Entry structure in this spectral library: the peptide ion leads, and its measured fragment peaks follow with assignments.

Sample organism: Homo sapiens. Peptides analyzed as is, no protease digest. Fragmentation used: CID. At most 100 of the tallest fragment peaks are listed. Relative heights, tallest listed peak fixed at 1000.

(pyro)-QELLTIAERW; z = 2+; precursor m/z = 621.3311
178.245 827, 184.879 76, 190.050 70,
270.483 74, 354.165 95 (b(3)), 361.196 103 (y(2)),
428.452 79, 459.279 75, 467.250 112 (b(4)),
469.594 74, 482.769 91, 486.020 77,
490.241 105 (y(3)), 499.350 304, 514.847 123,
519.287 89 (b(9)++), 528.252 93, 541.864 85,
561.277 635 (y(4)), 571.997 469, 572.466 94,
572.547 125, 577.231 99, 578.243 163,
583.421 267, 589.749 95, 594.773 98,
594.994 97, 595.403 101, 598.211 93,
599.515 95, 600.633 101, 601.624 116,
603.033 88, 603.182 98, 603.242 131,
603.357 119, 603.605 120, 603.939 103,
604.279 295, 604.994 106, 630.138 267,
638.728 114, 639.825 100, 640.931 82,
644.227 302, 648.268 130, 648.814 293,
649.582 293, 650.301 358, 659.036 144,
660.014 129, 661.606 294, 663.370 636 (b(6)-H2O),
663.658 125, 665.626 275, 670.709 115,
671.469 122, 671.542 410, 672.989 105,
674.359 281 (y(5)), 678.205 108, 681.382 156 (b(6)),
684.043 138, 688.610 145, 709.194 217,
709.262 133, 721.356 133, 726.427 106,
728.255 119, 730.907 136, 731.554 316,
732.252 156, 743.099 127, 752.417 164 (b(7)),
771.400 94, 773.632 141, 775.406 495 (y(6)),
783.240 305, 806.458 99, 853.654 106,
881.466 99 (b(8)), 882.462 108 (b(8) 13C), 1037.558 1000 (b(9))
Confidence: secure

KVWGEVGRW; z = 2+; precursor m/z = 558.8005
148.478 62, 151.026 74, 151.034 61,
151.046 61, 151.057 57, 151.065 102,
151.076 121, 151.087 931, 151.099 394,
151.107 118, 151.118 115, 151.128 72,
151.139 62, 151.149 69, 151.188 68,
178.242 293, 178.252 666, 215.015 69,
465.758 132, 517.287 154 (y(4)), 518.753 96,
541.189 141, 541.780 83, 542.302 128,
576.541 83, 577.702 95, 580.826 130,
600.312 104 (b(5)), 616.914 100, 703.352 433 (y(6)),
889.430 1000 (y(7)), 988.494 497 (y(8))
Confidence: secure

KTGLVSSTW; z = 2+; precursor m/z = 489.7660
129.544 27, 131.327 26, 132.847 25,
133.080 33, 140.710 26, 146.060 32,
151.086 280, 151.093 157, 159.964 30,
163.219 27, 178.244 320, 178.253 169,
188.070 324, 205.096 431 (y(1)), 221.092 35,
288.134 136 (y(2)-H2O), 306.144 219 (y(2)), 400.254 205 (b(4)),
400.984 147, 401.984 278, 410.253 46,
418.995 201, 419.996 212, 444.185 297,
447.535 38, 460.251 250, 462.196 358 (y(4)-H2O),
463.249 53, 463.540 49, 468.539 76,
468.875 184, 469.210 73, 471.754 634,
471.786 106, 474.207 46, 499.322 882 (b(5)),
518.269 264, 544.263 42, 579.276 205 (y(5)),
586.354 137 (b(6)), 597.659 40, 604.317 43,
615.771 69, 620.227 59, 669.762 63,
673.386 128 (b(7)), 756.425 54 (b(8)-H2O), 774.433 1000 (b(8)),
950.059 40
Confidence: secure

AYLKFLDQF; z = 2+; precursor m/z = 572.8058
152.661 16, 161.299 18, 166.086 33 (y(1)),
178.244 232, 178.254 122, 207.102 25,
207.112 179 (a(2)), 219.075 27, 221.091 31,
229.275 22, 235.106 203 (b(2)), 242.186 20 (internal LK),
244.092 169 (internal DQ), 250.645 20, 261.125 25,
276.133 29 (y(2)-H2O), 277.116 20 (y(2)-NH3), 294.143 71 (y(2)),
308.123 88, 334.175 30, 348.191 144 (b(3)),
391.158 55 (y(3)-H2O), 392.144 157 (y(3)-NH3), 406.273 30,
409.170 475 (y(3)), 435.220 25, 446.714 30,
451.217 24, 476.287 80 (b(4)), 490.265 198 (b(8)++),
527.585 25, 532.232 32, 533.751 31,
539.717 40, 541.241 39, 541.286 86,
544.542 27, 545.709 24, 549.751 50,
549.801 96, 550.243 37, 550.748 83,
551.216 174, 553.335 28, 554.231 40,
554.734 128, 554.789 27, 555.188 26,
555.236 239, 555.282 42, 555.401 24,
555.745 35, 556.248 36, 583.227 29,
590.707 38, 601.890 36, 611.856 44,
620.260 25, 623.356 33 (b(5)), 624.563 25,
669.321 243 (y(5)), 696.297 88, 710.279 42,
719.373 28, 736.438 1000 (b(6)), 745.429 26,
780.400 25, 797.417 354 (y(6)), 809.386 30,
810.404 29, 821.384 24, 837.373 88,
839.385 27, 851.465 219 (b(7)), 893.478 32 (y(7)-NH3),
908.415 74, 910.422 188, 910.511 456,
924.405 27, 942.418 33, 979.521 460 (b(8)),
1016.442 106
Confidence: secure